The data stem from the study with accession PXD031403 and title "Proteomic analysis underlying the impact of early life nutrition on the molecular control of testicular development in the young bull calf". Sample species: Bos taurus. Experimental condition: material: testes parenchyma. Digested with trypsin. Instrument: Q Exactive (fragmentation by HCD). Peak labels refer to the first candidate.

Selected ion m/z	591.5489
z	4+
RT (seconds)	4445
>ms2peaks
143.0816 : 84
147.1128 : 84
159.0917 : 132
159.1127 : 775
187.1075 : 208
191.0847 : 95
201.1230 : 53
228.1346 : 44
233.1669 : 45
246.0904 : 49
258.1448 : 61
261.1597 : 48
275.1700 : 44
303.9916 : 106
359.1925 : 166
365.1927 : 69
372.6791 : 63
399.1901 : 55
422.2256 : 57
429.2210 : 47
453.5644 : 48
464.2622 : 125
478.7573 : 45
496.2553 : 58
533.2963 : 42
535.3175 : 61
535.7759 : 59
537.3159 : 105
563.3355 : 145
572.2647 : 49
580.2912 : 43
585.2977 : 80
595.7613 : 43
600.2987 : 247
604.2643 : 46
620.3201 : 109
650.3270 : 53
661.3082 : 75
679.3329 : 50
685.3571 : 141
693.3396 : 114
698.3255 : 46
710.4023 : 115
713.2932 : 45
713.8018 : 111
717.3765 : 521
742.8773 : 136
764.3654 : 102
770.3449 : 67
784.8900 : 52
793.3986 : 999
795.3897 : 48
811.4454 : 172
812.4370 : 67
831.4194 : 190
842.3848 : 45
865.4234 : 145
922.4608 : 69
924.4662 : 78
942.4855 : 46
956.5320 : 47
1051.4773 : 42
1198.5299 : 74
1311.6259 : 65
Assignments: y1 (147.1128), y4 (422.2256), y6 (650.3270), y7 (764.3654), y8 (865.4234), b6²⁺ (372.6791), b7²⁺ (429.2210), b8²⁺ (478.7573), b9²⁺ (535.7759), b10²⁺ (600.2987), b11²⁺ (693.3396), y3-H2O²⁺ (159.0917)
Peptide call: HQNNIHLVNEWITNDISSTK - high, 99%
Modifications: none; Theoretical neutral mass: 2362.1666 Da; Mass error: -0.0 ppm; Matched intensity: 16%; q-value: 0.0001; Source protein: Nicotinamide/nicotinic acid mononucleotide adenylyltransferase 1 (NMNAT1, Q0VD50); Taxon: Bos taurus; Precursor neutral mass: 2362.166 Da; Residues the ladder does not order: H1-H6, D15-I16, S17-T19